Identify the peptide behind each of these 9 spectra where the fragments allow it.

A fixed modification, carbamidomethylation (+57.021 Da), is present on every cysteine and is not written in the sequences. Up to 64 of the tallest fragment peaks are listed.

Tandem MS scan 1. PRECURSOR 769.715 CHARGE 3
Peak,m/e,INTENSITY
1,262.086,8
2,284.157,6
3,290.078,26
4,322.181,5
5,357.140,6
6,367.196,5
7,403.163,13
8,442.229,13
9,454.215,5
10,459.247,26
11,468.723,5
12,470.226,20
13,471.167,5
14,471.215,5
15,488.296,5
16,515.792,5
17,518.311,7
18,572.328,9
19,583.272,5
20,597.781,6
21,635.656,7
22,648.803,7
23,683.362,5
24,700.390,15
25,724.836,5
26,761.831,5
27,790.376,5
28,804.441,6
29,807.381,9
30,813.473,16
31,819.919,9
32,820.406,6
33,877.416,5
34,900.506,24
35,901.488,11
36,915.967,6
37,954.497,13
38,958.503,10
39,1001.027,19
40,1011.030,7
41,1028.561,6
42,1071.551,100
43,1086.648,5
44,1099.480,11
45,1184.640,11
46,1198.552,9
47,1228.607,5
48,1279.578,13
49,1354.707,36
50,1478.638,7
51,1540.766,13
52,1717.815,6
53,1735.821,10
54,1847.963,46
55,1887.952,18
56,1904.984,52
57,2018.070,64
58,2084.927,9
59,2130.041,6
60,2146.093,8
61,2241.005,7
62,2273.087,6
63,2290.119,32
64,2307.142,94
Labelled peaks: 2307.142 [precursor]; 2018.070 [y17]; 1904.984 [y16]; 1847.963 [y15]; 1354.707 [y11-H2O]; 459.247 [y3]; 290.078 [b2]; 900.506 [y7]; 1001.027 [y17-NH3 2+]; 1887.952 [y16-NH3]; 813.473 [y6]; 700.390 [y5]; 403.163 [b3]; 1279.578 [b11]; 1735.821 [b15]; 572.328 [y4]; 807.381 [b7]; 262.086 [a2]; 1717.815 [b15-H2O]; 915.967 [y15-NH3 2+]; 1028.561 [y8]; 2130.041 [y18-NH3]; 683.362 [y5-NH3]; 322.181 [y2]
Suggested sequence: CELGPLHQQESQSLQLHFR
Reliability: very high
Next best: n/a
From protein: Integrin alpha-5 (ITGA5, P08648)
Taxon: Homo sapiens

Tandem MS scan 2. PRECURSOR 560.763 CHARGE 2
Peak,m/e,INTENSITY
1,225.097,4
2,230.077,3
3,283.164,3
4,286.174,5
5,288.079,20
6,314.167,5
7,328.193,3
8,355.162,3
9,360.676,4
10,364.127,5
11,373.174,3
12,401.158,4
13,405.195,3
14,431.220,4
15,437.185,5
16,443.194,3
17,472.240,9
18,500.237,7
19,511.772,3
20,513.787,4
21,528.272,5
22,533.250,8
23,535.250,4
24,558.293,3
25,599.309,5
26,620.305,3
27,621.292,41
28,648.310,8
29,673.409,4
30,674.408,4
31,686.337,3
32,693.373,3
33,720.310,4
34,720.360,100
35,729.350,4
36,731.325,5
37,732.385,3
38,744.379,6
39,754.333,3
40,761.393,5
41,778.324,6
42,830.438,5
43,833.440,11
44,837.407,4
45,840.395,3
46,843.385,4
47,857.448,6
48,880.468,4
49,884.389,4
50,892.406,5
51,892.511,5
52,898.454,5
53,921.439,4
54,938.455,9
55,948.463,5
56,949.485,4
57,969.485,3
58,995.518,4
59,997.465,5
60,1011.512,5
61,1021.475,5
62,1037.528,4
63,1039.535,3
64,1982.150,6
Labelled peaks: 720.360 [y6]; 621.292 [y5]; 288.079 [b3]; 833.440 [y7]; 472.240 [a5]; 500.237 [b5]; 314.167 [int(VDV)]; 948.463 [y8]; 360.676 [y6 2+]
Suggested sequence: DGDIVDVMEK
Reliability: high
Next best: n/a
From protein: Sorbin and SH3 domain-containing protein 1 (SORBS1, Q9BX66)
Taxon: Homo sapiens

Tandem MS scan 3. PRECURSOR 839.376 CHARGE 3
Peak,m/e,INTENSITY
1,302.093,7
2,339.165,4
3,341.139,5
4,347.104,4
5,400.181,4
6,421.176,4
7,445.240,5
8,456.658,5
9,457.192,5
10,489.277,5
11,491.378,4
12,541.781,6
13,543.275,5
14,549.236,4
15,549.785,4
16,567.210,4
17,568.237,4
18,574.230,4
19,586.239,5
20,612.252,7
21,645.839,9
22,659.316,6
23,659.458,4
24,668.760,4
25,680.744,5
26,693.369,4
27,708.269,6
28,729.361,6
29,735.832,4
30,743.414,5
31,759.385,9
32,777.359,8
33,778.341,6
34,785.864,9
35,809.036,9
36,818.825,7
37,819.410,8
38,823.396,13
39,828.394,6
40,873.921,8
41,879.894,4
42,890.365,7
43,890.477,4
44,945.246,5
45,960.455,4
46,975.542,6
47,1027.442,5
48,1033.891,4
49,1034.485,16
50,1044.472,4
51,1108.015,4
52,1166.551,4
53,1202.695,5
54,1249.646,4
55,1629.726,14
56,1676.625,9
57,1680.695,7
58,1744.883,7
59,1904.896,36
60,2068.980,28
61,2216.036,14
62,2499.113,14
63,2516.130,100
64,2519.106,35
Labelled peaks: 2516.130 [precursor]; 1904.896 [y15]; 1034.485 [y16 2+]; 823.396 [y13 2+]; 777.359 [y18 3+]; 1744.883 [y14]; 302.093 [b3]; 445.240 [y7 2+]; 543.275 [y4]; 1108.015 [y17 2+]
Suggested sequence: GEDFYCVTCHETKFAKHCVK
Reliability: high
Next best: n/a
From protein: Four and a half LIM domains protein 1 (FHL1, Q13642)
Taxon: Homo sapiens

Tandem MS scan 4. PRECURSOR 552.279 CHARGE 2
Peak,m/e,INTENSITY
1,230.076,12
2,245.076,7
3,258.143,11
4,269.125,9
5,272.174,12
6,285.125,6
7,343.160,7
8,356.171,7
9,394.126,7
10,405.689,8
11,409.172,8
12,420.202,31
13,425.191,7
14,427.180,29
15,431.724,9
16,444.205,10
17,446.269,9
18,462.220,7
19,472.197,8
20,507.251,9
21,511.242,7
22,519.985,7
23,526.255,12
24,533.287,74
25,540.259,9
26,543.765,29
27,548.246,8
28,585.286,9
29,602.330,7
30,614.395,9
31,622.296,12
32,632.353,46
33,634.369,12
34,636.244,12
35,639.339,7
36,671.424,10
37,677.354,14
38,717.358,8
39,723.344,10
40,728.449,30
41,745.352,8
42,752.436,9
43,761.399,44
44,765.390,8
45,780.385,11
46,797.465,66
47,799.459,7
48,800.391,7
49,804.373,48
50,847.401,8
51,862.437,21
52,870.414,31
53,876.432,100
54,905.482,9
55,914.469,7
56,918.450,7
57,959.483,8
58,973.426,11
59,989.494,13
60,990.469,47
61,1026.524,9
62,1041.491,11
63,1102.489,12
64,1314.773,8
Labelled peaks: 876.432 [y7]; 533.287 [y4]; 990.469 [y8]; 632.353 [y5]; 761.399 [y6]; 420.202 [y3]; 543.765 [precursor-NH3 2+]; 973.426 [y8-NH3]; 472.197 [b4]; 343.160 [b3]
Suggested sequence: LNDEVIMNR
Reliability: very high
Next best: n/a
From protein: Integrin alpha-9 (ITGA9, Q13797)
Taxon: Homo sapiens

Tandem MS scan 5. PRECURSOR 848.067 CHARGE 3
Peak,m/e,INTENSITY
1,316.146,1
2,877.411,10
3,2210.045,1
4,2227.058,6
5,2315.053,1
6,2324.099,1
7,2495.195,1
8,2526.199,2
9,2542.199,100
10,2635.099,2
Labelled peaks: 2542.199 [precursor]; 2227.058 [b19]; 316.146 [y3]; 2210.045 [b19-NH3]; 2324.099 [b20]; 2315.053 [y20]
Suggested sequence: ARPPQEDMTDREQLTNDKTPEA
Reliability: low
Next best: n/a

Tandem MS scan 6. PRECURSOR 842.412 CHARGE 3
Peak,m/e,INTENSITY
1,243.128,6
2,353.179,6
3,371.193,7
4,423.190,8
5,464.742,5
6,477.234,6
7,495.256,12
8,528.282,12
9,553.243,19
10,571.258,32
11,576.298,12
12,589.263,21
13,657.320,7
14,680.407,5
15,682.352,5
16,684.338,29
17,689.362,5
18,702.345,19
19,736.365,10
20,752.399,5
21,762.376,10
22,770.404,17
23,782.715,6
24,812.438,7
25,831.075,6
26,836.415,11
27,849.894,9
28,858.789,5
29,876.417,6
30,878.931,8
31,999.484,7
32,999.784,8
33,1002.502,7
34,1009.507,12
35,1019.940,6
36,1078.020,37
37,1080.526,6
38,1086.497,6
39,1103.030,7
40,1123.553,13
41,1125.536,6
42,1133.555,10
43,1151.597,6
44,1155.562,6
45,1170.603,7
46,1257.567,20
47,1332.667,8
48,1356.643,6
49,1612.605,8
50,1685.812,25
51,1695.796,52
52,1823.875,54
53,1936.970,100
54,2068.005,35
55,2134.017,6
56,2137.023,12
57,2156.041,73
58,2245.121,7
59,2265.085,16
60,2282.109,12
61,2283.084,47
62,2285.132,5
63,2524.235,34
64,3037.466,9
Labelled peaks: 1936.970 [y18]; 1823.875 [y17]; 1695.796 [y16]; 2283.084 [y21]; 1078.020 [y20 2+]; 2068.005 [y19]; 571.258 [b5-H2O]; 684.338 [b6-H2O]; 589.263 [b5]; 1257.567 [y11]; 702.345 [b6]; 770.404 [y6]; 2265.085 [y21-H2O]; 576.298 [b11-H2O 2+]; 2137.023 [y20-H2O]; 528.282 [y4]; 836.415 [precursor-H2O 3+]; 1133.555 [y21-NH3 2+]; 812.438 [b7-H2O]; 657.320 [y5]; 999.484 [b19 2+]; 371.193 [b3]; 1151.597 [b11-H2O]; 353.179 [b3-H2O]; 1356.643 [y12]; 477.234 [y8-NH3 2+]; 752.399 [y6-H2O]
Suggested sequence: ELQSMLKPGGQVDGDEALEFYAK
Reliability: very high
Next best: n/a
From protein: Inositol 1,4,5-trisphosphate-gated calcium channel ITPR1 (ITPR1, Q14643)
Taxon: Homo sapiens

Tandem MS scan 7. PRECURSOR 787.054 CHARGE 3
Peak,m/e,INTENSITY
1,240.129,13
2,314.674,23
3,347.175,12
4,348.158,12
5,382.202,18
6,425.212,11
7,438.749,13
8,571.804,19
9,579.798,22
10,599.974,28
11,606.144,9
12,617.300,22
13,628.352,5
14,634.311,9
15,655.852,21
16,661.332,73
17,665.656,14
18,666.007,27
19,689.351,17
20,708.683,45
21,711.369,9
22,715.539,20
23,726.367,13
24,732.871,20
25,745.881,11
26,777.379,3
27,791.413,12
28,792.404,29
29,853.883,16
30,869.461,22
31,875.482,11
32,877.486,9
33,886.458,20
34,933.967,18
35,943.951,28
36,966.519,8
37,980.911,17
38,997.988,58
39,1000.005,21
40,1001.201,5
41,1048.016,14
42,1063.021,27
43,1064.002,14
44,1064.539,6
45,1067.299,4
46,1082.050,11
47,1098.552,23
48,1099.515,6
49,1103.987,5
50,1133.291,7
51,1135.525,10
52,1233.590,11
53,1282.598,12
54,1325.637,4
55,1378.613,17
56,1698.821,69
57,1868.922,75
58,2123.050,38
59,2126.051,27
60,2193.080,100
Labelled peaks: 661.332 [y6]; 1698.821 [b14]; 997.988 [b17 2+]; 2123.050 [b18]; 571.804 [b10-H2O 2+]; 933.967 [b16 2+]; 348.158 [y3-NH3]; 1282.598 [y11-H2O]; 347.175 [y3-H2O]; 875.482 [b7]; 711.369 [b12 2+]
Suggested sequence: LEERPHLPSTFNYNPAQQAF
Reliability: high
Next best: n/a
From protein: CCR4-NOT transcription complex subunit 2 (CNOT2, Q9NZN8)
Taxon: Homo sapiens

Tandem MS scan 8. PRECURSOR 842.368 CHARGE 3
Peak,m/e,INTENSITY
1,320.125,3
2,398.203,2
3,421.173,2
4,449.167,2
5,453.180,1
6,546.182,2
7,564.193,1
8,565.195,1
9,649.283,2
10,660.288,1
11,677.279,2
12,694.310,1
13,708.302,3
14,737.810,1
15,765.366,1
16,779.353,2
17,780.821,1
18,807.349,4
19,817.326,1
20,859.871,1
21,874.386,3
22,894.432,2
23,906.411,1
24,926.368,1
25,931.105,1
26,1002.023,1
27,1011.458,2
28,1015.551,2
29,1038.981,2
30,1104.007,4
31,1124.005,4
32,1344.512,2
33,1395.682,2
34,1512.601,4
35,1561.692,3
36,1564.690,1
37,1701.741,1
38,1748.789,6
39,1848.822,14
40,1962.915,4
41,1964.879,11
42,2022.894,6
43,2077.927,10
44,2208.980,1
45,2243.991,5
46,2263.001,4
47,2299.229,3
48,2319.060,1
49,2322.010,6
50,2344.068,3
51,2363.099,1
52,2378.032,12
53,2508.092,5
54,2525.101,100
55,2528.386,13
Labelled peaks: 2525.101 [precursor]; 1848.822 [y15]; 2378.032 [y20]; 320.125 [b3]; 708.302 [y12-H2O 2+]; 1561.692 [y13]; 874.386 [y14 2+]; 449.167 [b4]; 894.432 [y7]; 649.283 [a6]; 677.279 [b6]; 546.182 [b5-H2O]; 421.173 [a4]; 1038.981 [y17 2+]; 564.193 [b5]; 780.821 [b13 2+]
Suggested sequence: FGDEDLTWQDEHSAPFSWETK
Reliability: high
Next best: n/a
From protein: Uncharacterized protein C1orf198 (C1orf198, Q9H425)
Taxon: Homo sapiens

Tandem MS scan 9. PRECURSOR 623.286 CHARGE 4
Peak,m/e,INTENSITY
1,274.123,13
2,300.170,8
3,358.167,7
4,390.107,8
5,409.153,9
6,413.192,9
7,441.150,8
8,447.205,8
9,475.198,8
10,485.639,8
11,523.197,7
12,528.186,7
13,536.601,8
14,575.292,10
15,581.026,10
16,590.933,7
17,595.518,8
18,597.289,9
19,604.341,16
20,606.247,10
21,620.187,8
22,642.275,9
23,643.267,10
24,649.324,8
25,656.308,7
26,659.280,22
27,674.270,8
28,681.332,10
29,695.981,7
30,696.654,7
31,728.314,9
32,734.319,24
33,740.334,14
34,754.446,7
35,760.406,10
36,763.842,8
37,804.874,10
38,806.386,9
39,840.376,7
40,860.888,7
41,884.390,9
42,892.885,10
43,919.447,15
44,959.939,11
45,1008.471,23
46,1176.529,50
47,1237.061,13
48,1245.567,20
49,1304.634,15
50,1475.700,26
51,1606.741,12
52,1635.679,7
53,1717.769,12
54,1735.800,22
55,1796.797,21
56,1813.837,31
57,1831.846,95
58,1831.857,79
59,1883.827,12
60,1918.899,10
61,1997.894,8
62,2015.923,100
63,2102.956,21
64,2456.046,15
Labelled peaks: 2015.923 [y18]; 1831.846 [y16]; 1176.529 [y10]; 1813.837 [y16-H2O]; 1475.700 [y13]; 1008.471 [y18 2+]; 659.280 [b6]; 2102.956 [y19]; 1245.567 [precursor 2+]; 604.341 [y5]; 919.447 [y8]; 1304.634 [y11]; 274.123 [b2]; 1717.769 [y15-NH3]; 1606.741 [y14]; 959.939 [y17 2+]; 681.332 [y12 2+]; 1918.899 [y17]; 884.390 [b8]; 475.198 [b4]; 1997.894 [y18-H2O]; 447.205 [a4]
Suggested sequence: LCNSPSPQMNGKPCEGEARETK
Reliability: very high
Next best: n/a
From protein: Thrombospondin-1 (THBS1, P07996)
Taxon: Homo sapiens

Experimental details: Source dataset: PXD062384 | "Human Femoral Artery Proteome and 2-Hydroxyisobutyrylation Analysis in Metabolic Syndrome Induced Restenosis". The sample is from Homo sapiens. Enzyme: trypsin. Note that the instrument was timsTOF Pro. Charge deconvolution was applied to those fragments whose charge was readable.